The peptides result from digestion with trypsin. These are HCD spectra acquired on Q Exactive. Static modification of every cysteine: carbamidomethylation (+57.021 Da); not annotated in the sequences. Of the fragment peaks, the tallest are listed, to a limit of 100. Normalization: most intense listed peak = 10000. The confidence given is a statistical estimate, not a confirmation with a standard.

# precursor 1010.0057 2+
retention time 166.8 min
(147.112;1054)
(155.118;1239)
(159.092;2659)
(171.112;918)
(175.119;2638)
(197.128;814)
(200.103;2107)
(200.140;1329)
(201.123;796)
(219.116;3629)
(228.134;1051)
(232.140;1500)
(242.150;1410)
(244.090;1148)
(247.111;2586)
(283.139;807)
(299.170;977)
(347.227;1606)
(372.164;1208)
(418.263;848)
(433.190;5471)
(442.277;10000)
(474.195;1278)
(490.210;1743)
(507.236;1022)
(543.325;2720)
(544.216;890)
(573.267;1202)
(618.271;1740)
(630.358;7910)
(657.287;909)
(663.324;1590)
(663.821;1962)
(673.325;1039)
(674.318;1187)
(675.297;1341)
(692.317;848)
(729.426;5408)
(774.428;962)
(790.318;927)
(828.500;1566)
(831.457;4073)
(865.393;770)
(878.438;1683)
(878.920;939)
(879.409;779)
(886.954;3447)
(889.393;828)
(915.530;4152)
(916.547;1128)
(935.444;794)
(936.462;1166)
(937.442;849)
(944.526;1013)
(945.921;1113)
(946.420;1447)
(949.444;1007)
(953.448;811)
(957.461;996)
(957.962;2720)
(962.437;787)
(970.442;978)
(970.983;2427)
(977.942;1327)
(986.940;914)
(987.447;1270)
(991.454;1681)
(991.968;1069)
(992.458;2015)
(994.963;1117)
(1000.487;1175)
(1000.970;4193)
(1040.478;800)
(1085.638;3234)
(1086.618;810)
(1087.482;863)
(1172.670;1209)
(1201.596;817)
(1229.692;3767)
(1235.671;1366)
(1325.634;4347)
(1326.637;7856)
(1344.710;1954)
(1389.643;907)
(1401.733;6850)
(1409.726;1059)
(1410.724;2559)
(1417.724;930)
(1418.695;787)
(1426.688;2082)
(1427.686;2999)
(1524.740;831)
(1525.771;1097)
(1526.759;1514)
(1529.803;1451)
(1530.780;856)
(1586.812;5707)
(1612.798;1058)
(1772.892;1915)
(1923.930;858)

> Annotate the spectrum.
175.119 y1 | 232.140 y2 | 442.277 y4 | 543.325 y5 | 630.358 y6 | 729.426 y7 | 828.500 y8 | 915.530 y9 | 1085.638 y11 | 1172.670 y12 | 1229.692 y13 | 1344.710 y14 | 1401.733 y15 | 1529.803 y16 | 1586.812 y17 | 1772.892 y18 | 886.954 y18++ | 247.111 b2 | 433.190 b3 | 490.210 b4 | 618.271 b5 | 675.297 b6 | 790.318 b7 | 1389.643 b14 | 878.438 y18-NH3++ | 657.287 b6-H2O | 1040.478 b11-CH4SO | 219.116 a2 | 171.112 int. GL | 201.123 int. LS | 372.164 int. WGQ | 159.092 imm W

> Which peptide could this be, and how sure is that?
M(ox)VWGQGDGSGLSVVSTPLGR (confidence 99%)

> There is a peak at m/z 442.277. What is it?
The ion at m/z 442.277 is y4, corresponding to the last 4 residues (PLGR), charge 1+.

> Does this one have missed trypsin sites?
None.